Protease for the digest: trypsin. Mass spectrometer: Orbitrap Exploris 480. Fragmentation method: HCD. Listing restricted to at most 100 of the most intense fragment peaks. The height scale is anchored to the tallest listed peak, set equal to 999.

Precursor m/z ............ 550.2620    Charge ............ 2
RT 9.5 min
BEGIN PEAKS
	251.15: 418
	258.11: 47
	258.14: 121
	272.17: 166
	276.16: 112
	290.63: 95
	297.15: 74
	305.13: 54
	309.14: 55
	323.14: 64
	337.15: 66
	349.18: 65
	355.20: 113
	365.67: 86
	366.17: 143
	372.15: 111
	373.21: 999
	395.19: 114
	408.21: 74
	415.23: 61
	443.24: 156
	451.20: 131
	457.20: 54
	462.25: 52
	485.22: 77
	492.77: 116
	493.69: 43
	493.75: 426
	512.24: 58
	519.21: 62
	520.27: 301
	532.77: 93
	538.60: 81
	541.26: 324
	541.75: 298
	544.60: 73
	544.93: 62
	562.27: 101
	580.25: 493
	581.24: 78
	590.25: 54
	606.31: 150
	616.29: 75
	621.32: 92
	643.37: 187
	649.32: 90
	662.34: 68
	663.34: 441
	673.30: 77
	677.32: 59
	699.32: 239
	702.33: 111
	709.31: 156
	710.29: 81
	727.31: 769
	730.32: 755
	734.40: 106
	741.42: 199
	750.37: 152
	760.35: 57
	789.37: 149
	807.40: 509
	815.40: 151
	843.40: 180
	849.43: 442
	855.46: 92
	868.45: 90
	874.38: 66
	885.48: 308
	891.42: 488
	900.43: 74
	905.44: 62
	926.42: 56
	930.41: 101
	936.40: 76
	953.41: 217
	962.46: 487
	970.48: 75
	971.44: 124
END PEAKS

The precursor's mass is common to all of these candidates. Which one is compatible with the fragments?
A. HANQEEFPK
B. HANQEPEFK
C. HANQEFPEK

HANQEFPEK, listed as C.

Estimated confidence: 99%
Peak annotations: 258.11 [int QE] | 258.14 [y2-H2O] | 276.16 [y2] | 290.63 [b5++] | 305.13 [b3-H2O] | 323.14 [b3] | 355.20 [y3-H2O] | 372.15 [int NQE] | 373.21 [y3] | 451.20 [b4] | 520.27 [y4] | 541.26 [parent-H2O++] | 541.75 [parent-NH3++] | 580.25 [b5] | 649.32 [y5] | 699.32 [a6] | 709.31 [b6-H2O] | 710.29 [b6-NH3] | 727.31 [b6] | 760.35 [y6-NH3] | 891.42 [y7] | 953.41 [b8] | 962.46 [y8]